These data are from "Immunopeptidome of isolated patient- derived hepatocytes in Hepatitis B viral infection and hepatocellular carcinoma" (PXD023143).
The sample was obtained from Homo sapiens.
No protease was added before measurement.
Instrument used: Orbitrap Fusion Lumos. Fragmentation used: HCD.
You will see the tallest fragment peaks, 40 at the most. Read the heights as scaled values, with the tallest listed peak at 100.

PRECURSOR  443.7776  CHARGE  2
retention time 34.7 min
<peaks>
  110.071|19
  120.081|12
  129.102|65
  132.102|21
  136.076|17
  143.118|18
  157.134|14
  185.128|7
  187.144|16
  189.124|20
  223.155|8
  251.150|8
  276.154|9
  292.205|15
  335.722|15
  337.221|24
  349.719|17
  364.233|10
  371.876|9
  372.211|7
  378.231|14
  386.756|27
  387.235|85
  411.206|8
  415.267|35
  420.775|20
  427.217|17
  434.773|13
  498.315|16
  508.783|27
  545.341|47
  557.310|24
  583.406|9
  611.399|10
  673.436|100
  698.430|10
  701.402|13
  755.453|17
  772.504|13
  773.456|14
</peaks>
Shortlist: {"GGVKRISGL": "confident, 99%"}
PTMs: none; Monoisotopic mass: 885.5396 Da; Error: +1.2 ppm; Share of listed intensity explained: 47%; Bond coverage: 8 of 8; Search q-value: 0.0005; From protein: Histone H4 (H4C1, P62805); Organism: Homo sapiens; Measured neutral mass: 885.541 Da; Order not shown by the fragments: none
Peak identities: 132.102 y1+, 189.124 y2+, 276.154 y3+, 337.221 y6++, 349.719 b7++, 378.231 b8++, 386.756 y7++, 415.267 y8++, 434.773 p-H2O++, 498.315 b5+, 545.341 y5+, 583.406 a6+, 611.399 b6+, 673.436 y6+, 698.430 b7+, 755.453 b8+, 772.504 y7+